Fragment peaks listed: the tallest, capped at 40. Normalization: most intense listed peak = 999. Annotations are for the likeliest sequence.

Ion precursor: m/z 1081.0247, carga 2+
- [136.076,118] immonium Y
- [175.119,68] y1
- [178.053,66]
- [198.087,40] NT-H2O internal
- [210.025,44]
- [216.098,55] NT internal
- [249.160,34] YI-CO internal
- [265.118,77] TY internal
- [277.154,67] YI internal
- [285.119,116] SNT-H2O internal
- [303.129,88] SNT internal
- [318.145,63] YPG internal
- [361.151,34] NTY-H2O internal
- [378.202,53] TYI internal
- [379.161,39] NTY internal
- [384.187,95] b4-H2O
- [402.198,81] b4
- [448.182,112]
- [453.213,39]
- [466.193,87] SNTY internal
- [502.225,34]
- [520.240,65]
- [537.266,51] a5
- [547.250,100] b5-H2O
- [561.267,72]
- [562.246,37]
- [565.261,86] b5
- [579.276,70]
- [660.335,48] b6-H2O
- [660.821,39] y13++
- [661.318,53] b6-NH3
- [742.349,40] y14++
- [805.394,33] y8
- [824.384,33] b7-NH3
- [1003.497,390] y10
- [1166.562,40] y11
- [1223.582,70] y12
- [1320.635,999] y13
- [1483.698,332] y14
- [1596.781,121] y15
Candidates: {"VSNTYIYPGYPTGSGC(cam)AVVR": "90%"}
Mods: carbamidomethylation on C16
Chemical formula: C96H145N25O30S
Explained intensity: 87%
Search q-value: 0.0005
Observed mass: 2160.035 Da

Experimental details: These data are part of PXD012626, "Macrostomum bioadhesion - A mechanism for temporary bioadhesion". The sample under study is from Macrostomum lignano. Recorded for this sample: strain: DV1; material: adhesive footprints. Digestion of the proteins employed trypsin. Which instrument and fragmentation? Q Exactive and HCD.